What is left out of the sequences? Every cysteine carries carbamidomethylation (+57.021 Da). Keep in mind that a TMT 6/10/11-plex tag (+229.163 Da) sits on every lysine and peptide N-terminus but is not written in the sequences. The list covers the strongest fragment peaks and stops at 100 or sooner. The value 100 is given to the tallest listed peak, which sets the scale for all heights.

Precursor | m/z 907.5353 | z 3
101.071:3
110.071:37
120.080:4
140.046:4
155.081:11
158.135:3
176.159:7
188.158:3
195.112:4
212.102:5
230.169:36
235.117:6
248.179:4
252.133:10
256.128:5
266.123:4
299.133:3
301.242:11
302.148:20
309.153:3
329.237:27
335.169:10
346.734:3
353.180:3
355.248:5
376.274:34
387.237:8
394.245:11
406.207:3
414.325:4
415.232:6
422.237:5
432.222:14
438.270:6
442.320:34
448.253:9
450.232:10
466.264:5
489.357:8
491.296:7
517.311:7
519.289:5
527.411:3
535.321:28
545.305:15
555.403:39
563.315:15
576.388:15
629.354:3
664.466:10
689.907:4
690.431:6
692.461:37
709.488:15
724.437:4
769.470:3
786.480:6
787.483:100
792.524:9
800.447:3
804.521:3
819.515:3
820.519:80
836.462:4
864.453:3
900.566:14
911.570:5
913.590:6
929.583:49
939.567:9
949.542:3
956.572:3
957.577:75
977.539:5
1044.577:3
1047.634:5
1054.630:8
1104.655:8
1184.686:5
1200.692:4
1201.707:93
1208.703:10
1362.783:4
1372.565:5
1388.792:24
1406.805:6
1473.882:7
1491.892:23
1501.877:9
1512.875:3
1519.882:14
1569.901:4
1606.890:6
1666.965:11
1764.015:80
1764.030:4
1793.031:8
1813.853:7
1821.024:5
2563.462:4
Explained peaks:
101.071	imm Q
110.071	imm H
120.080	imm F
155.081	internal PG
195.112	internal PP
212.102	internal PN
230.169	cleaved tag
235.117	internal HP
252.133	internal PPG
256.128	internal GPT
266.123	internal HQ
299.133	internal PNS
301.242	a1
302.148	internal PGF
329.237	b1
346.734	b4 2+
353.180	internal PGPT
376.274	y1
394.245	y5 2+
414.325	a2
415.232	internal IPGF
442.320	b2
450.232	internal PPGPT
466.264	internal PGPTI
489.357	y2
527.411	a3
555.403	b3
563.315	internal PPGPTI
576.388	y3
664.466	a4
690.431	y4
692.461	b4
769.470	y5-H2O
787.483	y5
792.524	a5
820.519	b5
900.566	y6
929.583	a6
939.567	b6-H2O
957.577	b6
1047.634	y7
1054.630	b7
1104.655	y8
1184.686	y9-NH3
1201.707	y9
1208.703	b9
1388.792	b11-H2O
1406.805	b11
1491.892	a12
1501.877	b12-H2O
1519.882	b12
1569.901	y13
1666.965	y14
1764.030	y15
1793.031	a15
1821.024	b15
Interpretation: VILHQHPPGPTIPGFLPNSLK - 99%
Precursor mass error: -3.8 ppm; Intensity explained: 75%; Backbone bonds with an ion: 19 of 20; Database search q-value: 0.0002; From protein: Failed axon connections homolog (NEMVEDRAFT_v1g98829, A7RZI7); Organism: Nematostella vectensis

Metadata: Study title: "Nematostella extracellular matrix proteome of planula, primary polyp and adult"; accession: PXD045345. Taxonomy: Nematostella vectensis. Recorded for this sample: material: decellularized mesoglea (extracellular matrix). The digest was prepared with trypsin. The measurements were made on Q Exactive.